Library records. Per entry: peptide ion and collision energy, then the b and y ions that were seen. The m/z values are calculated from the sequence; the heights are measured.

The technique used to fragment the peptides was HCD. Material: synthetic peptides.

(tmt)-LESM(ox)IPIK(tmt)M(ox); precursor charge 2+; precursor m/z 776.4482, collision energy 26
* 166.053 / 4 y(1)
* 343.254 / 20 b(1)
* 472.297 / 30 b(2)
* 523.311 / 10 y(2)
* 559.329 / 9 b(3)
* 693.925 / 100 b(8)++
* 706.364 / 19 b(4)
* 733.448 / 85 y(4)
* 819.448 / 62 b(5)
* 846.532 / 12 y(5)
* 993.567 / 8 y(6)
* 1029.585 / 10 b(7)
* 1080.599 / 17 y(7)
* 1209.642 / 15 y(8)

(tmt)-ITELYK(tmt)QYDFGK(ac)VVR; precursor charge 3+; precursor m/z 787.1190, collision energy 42
* 175.119 / 93 y(1)
* 274.187 / 15 y(2)
* 343.254 / 57 b(1)
* 373.256 / 9 y(3)
* 444.302 / 23 b(2)
* 543.361 / 4 y(4)
* 573.345 / 55 b(3)
* 600.383 / 12 y(5)
* 603.879 / 12 b(6)++
* 667.908 / 11 b(7)++
* 686.429 / 28 b(4)
* 747.451 / 100 y(6)
* 749.440 / 11 b(8)++
* 755.933 / 4 y(10)++
* 806.953 / 27 b(9)++
* 837.464 / 5 y(11)++
* 849.492 / 13 b(5)
* 862.478 / 11 y(7)
* 880.487 / 3 b(10)++
* 894.006 / 5 y(12)++
* 908.998 / 7 b(11)++
* 958.528 / 3 y(13)++
* 994.051 / 5 b(12)++
* 1009.051 / 6 y(14)++
* 1025.542 / 13 y(8)
* 1093.119 / 3 b(14)++
* 1153.600 / 11 y(9)
* 1206.750 / 1 b(6)
* 1510.858 / 2 y(10)

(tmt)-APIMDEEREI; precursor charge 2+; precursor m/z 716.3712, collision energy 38
* 132.102 / 2 y(1)
* 261.145 / 1 y(2)
* 301.207 / 100 b(1)
* 398.260 / 6 b(2)
* 417.246 / 20 y(3)
* 511.344 / 23 b(3)
* 546.288 / 35 y(4)
* 566.271 / 3 y(9)++
* 586.303 / 15 b(8)++
* 642.385 / 16 b(4)
* 650.824 / 11 b(9)++
* 675.331 / 51 y(5)
* 757.412 / 43 b(5)
* 790.358 / 6 y(6)
* 886.454 / 20 b(6)
* 921.398 / 11 y(7)
* 1015.497 / 9 b(7)
* 1034.482 / 6 y(8)
* 1131.535 / 61 y(9)

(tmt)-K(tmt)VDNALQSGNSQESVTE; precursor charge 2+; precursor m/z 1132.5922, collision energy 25
* 249.108 / 6 y(2)
* 348.177 / 1 y(3)
* 435.209 / 2 y(4)
* 564.251 / 2 y(5)
* 587.428 / 5 b(1)
* 657.893 / 2 b(8)++
* 686.497 / 5 b(2)
* 692.310 / 4 y(6)
* 743.425 / 6 b(10)++
* 779.342 / 3 y(7)
* 786.941 / 6 b(11)++
* 801.523 / 32 b(3)
* 850.970 / 23 b(12)++
* 915.492 / 61 b(13)++
* 959.008 / 49 b(14)++
* 986.604 / 6 b(5)
* 1008.542 / 100 b(15)++
* 1037.438 / 6 y(10)
* 1059.066 / 60 b(16)++
* 1099.688 / 15 b(6)
* 1165.497 / 5 y(11)
* 1227.746 / 14 b(7)
* 1278.581 / 2 y(12)
* 1314.778 / 4 b(8)
* 1371.800 / 1 b(9)
* 1463.661 / 3 y(14)
* 1485.843 / 2 b(10)
* 1572.875 / 1 b(11)

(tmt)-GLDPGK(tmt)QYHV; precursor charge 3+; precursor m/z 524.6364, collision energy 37
* 118.086 / 1 y(1)
* 255.145 / 31 y(2)
* 287.192 / 4 b(1)
* 400.276 / 7 b(2)
* 418.208 / 4 y(3)
* 452.266 / 1 y(5)++
* 480.777 / 3 y(6)++
* 513.821 / 34 b(6)++
* 515.303 / 100 b(3)
* 529.303 / 32 y(7)++
* 546.267 / 1 y(4)
* 577.850 / 47 b(7)++
* 659.382 / 29 b(8)++
* 669.377 / 1 b(5)
* 727.911 / 1 b(9)++
* 960.546 / 1 y(6)
* 1057.599 / 1 y(7)

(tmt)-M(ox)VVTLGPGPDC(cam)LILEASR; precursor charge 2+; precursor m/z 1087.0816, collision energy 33
* 175.119 / 27 y(1)
* 262.151 / 9 y(2)
* 333.188 / 45 y(3)
* 377.206 / 55 b(1)
* 462.231 / 18 y(4)
* 476.274 / 45 b(2)
* 575.342 / 64 b(3)
* 664.337 / 18 y(12)++
* 676.390 / 55 b(4)
* 688.399 / 9 y(6)
* 789.474 / 45 b(5)
* 846.496 / 55 b(6)
* 961.514 / 91 y(8)
* 1000.570 / 9 b(8)
* 1173.593 / 9 y(10)
* 1230.615 / 9 y(11)
* 1327.667 / 82 y(12)
* 1384.689 / 100 y(13)
* 1497.773 / 36 y(14)
* 1598.821 / 36 y(15)
* 1697.889 / 18 y(16)

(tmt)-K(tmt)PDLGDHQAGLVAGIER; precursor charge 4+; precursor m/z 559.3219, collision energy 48
* 175.119 / 22 y(1)
* 294.218 / 10 b(1)++
* 304.162 / 3 y(2)
* 400.258 / 53 b(3)++
* 407.905 / 9 b(7)+++
* 417.246 / 1 y(3)
* 450.591 / 5 b(8)+++
* 456.800 / 4 b(4)++
* 474.267 / 11 y(4)
* 485.310 / 10 b(5)++
* 493.277 / 2 b(10)+++
* 542.824 / 100 b(6)++
* 545.304 / 19 y(5)
* 587.428 / 10 b(1)
* 611.353 / 10 b(7)++
* 644.373 / 12 y(6)
* 675.383 / 1 b(8)++
* 757.457 / 3 y(7)
* 799.508 / 2 b(3)
* 814.478 / 9 y(8)
* 885.515 / 7 y(9)
* 1084.640 / 3 b(6)

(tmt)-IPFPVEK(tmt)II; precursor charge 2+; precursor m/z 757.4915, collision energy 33
* 343.254 / 100 b(1)
* 440.307 / 2 b(2)
* 464.307 / 7 y(6)++
* 537.842 / 1 y(7)++
* 586.368 / 6 y(8)++
* 587.375 / 7 b(3)
* 602.444 / 5 y(3)
* 635.402 / 7 b(7)++
* 691.944 / 9 b(8)++
* 731.486 / 5 y(4)
* 912.539 / 1 b(6)
* 927.608 / 17 y(6)
* 1074.676 / 2 y(7)
* 1171.729 / 60 y(8)

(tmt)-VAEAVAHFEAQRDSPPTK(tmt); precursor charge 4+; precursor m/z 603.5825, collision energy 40
* 287.692 / 4 y(3)++
* 329.239 / 12 b(1)
* 336.218 / 11 y(4)++
* 376.276 / 26 y(1)
* 400.276 / 11 b(2)
* 454.264 / 11 b(7)++
* 477.323 / 11 y(2)
* 515.298 / 4 y(7)++
* 527.798 / 4 b(8)++
* 529.318 / 55 b(3)
* 547.956 / 9 y(12)+++
* 551.956 / 1 b(13)+++
* 571.635 / 3 y(13)+++
* 574.376 / 31 y(3)
* 579.327 / 4 y(8)++
* 580.967 / 2 b(14)+++
* 592.319 / 5 b(9)++
* 600.355 / 100 b(4)
* 614.846 / 20 y(9)++
* 627.838 / 4 b(10)++
* 628.337 / 3 y(15)+++
* 671.429 / 36 y(4)
* 679.367 / 39 y(10)++
* 691.867 / 1 b(11)++
* 695.031 / 1 y(17)+++
* 699.424 / 66 b(5)
* 752.901 / 74 y(11)++
* 758.461 / 16 y(5)
* 770.461 / 66 b(6)
* 821.431 / 19 y(12)++
* 827.431 / 4 b(13)++
* 856.950 / 14 y(13)++
* 870.947 / 2 b(14)++
* 873.488 / 5 y(6)
* 906.484 / 2 y(14)++
* 907.520 / 2 b(7)
* 942.002 / 2 y(15)++
* 1183.631 / 1 b(9)

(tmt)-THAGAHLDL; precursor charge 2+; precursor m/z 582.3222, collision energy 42
* 132.102 / 2 y(1)
* 247.129 / 6 y(2)
* 298.671 / 34 b(4)++
* 331.218 / 13 b(1)
* 334.190 / 11 b(5)++
* 402.719 / 24 b(6)++
* 459.261 / 2 b(7)++
* 468.277 / 21 b(2)
* 497.272 / 3 y(4)
* 516.775 / 9 b(8)++
* 539.314 / 21 b(3)
* 596.335 / 59 b(4)
* 667.372 / 100 b(5)
* 804.431 / 4 b(6)
* 833.426 / 1 y(8)

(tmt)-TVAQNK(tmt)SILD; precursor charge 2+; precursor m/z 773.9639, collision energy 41
* 247.129 / 4 y(2)
* 331.218 / 98 b(1)
* 430.286 / 70 b(2)
* 501.323 / 55 b(3)
* 550.845 / 44 b(6)++
* 594.361 / 100 b(7)++
* 629.382 / 49 b(4)
* 650.903 / 31 b(8)++
* 707.445 / 18 b(9)++
* 743.425 / 48 b(5)
* 804.503 / 21 y(5)
* 918.546 / 28 y(6)
* 1046.604 / 12 y(7)
* 1117.641 / 30 y(8)
* 1216.710 / 13 y(9)

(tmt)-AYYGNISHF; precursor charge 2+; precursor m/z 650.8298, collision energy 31
* 166.086 / 3 y(1)
* 301.207 / 7 b(1)
* 303.145 / 50 y(2)
* 390.177 / 17 y(3)
* 464.271 / 13 b(2)
* 503.261 / 4 y(4)
* 568.290 / 13 b(8)++
* 627.334 / 15 b(3)
* 684.355 / 15 b(4)
* 798.398 / 99 b(5)
* 837.389 / 2 y(7)
* 911.482 / 55 b(6)
* 998.514 / 100 b(7)
* 1000.452 / 2 y(8)

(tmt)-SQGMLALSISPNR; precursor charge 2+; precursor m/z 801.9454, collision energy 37
* 175.119 / 74 y(1)
* 289.162 / 4 y(2)
* 317.202 / 68 b(1)
* 386.215 / 35 y(3)
* 445.261 / 35 b(2)
* 473.247 / 32 y(4)
* 502.282 / 41 b(3)
* 551.308 / 2 y(10)++
* 586.331 / 13 y(5)
* 633.323 / 81 b(4)
* 673.363 / 31 y(6)
* 746.407 / 76 b(5)
* 786.447 / 28 y(7)
* 817.444 / 100 b(6)
* 857.484 / 39 y(8)
* 930.528 / 55 b(7)
* 970.568 / 29 y(9)
* 1017.560 / 57 b(8)
* 1101.609 / 14 y(10)
* 1130.644 / 11 b(9)
* 1158.630 / 47 y(11)
* 1217.676 / 25 b(10)
* 1286.688 / 36 y(12)

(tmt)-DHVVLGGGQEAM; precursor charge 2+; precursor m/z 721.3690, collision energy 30
* 150.058 / 19 y(1)
* 221.095 / 12 y(2)
* 345.197 / 12 b(1)
* 350.138 / 2 y(3)
* 425.753 / 19 b(6)++
* 454.264 / 21 b(7)++
* 478.197 / 1 y(4)
* 482.256 / 47 b(2)
* 482.774 / 28 b(8)++
* 546.804 / 65 b(9)++
* 581.324 / 77 b(3)
* 611.325 / 92 b(10)++
* 646.843 / 24 b(11)++
* 649.261 / 5 y(7)
* 680.393 / 100 b(4)
* 762.345 / 5 y(8)
* 793.477 / 60 b(5)
* 850.498 / 18 b(6)
* 907.520 / 15 b(7)
* 964.541 / 21 b(8)
* 1092.600 / 12 b(9)
* 1221.642 / 4 b(10)